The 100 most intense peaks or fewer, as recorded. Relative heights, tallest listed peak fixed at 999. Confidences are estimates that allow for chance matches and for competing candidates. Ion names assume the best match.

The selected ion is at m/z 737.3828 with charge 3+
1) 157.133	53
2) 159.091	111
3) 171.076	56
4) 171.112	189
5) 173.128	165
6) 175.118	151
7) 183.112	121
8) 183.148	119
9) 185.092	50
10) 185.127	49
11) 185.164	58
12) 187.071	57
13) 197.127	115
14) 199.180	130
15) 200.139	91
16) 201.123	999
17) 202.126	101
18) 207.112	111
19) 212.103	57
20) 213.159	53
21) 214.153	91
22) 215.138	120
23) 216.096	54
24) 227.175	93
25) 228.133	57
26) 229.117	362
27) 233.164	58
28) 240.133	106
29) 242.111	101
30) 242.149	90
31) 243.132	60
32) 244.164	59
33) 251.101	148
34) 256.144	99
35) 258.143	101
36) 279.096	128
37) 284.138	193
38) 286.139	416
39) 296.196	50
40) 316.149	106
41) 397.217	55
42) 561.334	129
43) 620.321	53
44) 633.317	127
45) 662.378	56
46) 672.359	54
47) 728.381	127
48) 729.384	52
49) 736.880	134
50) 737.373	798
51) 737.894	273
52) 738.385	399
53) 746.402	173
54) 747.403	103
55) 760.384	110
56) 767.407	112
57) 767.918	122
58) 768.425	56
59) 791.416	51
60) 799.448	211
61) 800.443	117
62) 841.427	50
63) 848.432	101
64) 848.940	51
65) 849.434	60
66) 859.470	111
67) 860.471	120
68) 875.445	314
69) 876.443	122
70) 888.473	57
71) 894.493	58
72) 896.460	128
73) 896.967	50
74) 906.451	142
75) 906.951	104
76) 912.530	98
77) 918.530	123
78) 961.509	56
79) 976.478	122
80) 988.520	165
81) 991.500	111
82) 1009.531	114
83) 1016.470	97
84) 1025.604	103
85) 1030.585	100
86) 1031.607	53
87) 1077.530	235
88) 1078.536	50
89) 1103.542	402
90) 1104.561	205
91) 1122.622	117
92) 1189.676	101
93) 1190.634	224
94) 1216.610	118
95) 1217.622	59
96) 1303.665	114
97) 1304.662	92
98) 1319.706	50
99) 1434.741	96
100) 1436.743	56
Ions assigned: 201.123 a2, 202.126 a2 M+1, 229.117 b2, 258.143 a3, 286.139 b3, 561.334 y5, 662.378 y6, 737.373 precursor 3+, 767.407 y13 2+, 799.448 y7, 906.451 y15 2+, 906.951 y15 2+ M+1, 912.530 y8, 991.500 y17 2+, 1025.604 y9, 1319.706 y11, 1434.741 y12
Top hit: DLGLDYVDMYLIHTPFAVK
Confidence in the match: high, 90%
Alternatives: none
Elemental formula: C104H156N22O29S
Mass error: +6.2 ppm
Share of listed intensity explained: 30%
Cleavages seen: 11 of 18
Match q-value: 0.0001
Protein: NADP-dependent oxidoreductase domain-containing protein (A0A7M7G3Z9)
Location: 119-137
Stretches of unproven order: D1-L2, D5-Y6, M9-Y10, P15-K19

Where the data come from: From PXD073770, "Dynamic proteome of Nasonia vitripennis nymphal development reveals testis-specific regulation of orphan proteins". Organism: Nasonia vitripennis. The proteins had been digested by trypsin. The spectra were recorded on Q Exactive HF.